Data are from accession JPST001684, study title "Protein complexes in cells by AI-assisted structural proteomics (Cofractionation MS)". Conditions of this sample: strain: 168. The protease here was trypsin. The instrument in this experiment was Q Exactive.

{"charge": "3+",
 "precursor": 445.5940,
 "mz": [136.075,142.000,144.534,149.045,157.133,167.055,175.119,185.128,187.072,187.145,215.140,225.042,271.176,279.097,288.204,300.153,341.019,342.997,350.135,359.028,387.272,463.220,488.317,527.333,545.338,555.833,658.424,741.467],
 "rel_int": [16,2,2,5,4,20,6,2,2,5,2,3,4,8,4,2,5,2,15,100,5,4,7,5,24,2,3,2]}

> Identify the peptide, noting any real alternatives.
YDAIITLGTVIR, 99%

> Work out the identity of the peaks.
136.075 (Y immonium), 175.119 (y1), 271.176 (y2-NH3), 279.097 (b2), 288.204 (y2), 300.153 (internal DAI), 350.135 (b3), 387.272 (y3), 463.220 (b4), 488.317 (y4), 527.333 (y5-H2O), 545.338 (y5), 658.424 (y6), 741.467 (y7-H2O)